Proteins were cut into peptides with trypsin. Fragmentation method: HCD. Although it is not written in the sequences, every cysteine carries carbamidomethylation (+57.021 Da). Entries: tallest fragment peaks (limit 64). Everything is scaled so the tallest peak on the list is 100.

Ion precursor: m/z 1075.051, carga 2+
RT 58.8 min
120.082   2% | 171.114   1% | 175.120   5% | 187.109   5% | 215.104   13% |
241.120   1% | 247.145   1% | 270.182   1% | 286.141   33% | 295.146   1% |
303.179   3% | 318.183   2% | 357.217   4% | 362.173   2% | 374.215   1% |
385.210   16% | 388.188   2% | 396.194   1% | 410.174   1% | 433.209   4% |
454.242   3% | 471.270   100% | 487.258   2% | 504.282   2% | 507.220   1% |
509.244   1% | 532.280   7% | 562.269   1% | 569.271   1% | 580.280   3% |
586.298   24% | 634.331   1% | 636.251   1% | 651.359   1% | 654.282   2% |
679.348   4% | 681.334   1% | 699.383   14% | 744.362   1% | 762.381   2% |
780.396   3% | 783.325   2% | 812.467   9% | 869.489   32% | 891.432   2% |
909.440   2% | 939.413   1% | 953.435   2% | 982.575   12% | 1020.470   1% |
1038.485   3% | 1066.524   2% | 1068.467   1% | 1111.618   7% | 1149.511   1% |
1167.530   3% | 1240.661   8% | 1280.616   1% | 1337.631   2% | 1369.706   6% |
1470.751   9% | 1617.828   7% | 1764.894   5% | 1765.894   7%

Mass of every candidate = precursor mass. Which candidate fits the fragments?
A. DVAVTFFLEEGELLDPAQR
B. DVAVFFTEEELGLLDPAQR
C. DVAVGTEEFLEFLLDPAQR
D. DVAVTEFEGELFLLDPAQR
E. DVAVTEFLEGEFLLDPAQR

Option: B; peptide: DVAVFFTEEELGLLDPAQR. Matched b and y fragment ions: 14 for A, 26 for B, 12 for C, 13 for D and 13 for E.

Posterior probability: 99%
Fragment matches: imm. F = 120.082; int VA = 171.114; y1 = 175.120; a2 = 187.109; b2 = 215.104; int VF = 247.145; int VAV = 270.182; b3 = 286.141; int FF = 295.146; y2 = 303.179; int AVF = 318.183; a4 = 357.217; y3 = 374.215; b4 = 385.210; int FFT = 396.194; y4-NH3 = 454.242; y4 = 471.270; a5 = 504.282; b5 = 532.280; y5-NH3 = 569.271; y5 = 586.298; a6 = 651.359; b6 = 679.348; y6 = 699.383; b7-H2O = 762.381; b7 = 780.396; y7 = 812.467; y8 = 869.489; b8-H2O = 891.432; b8 = 909.440; y9 = 982.575; b9-H2O = 1020.470; b9 = 1038.485; y10 = 1111.618; b10-H2O = 1149.511; b10 = 1167.530; y11 = 1240.661; b11 = 1280.616; b12 = 1337.631; y12 = 1369.706; y13 = 1470.751; y14 = 1617.828; y15 = 1764.894; y15 M+1 = 1765.894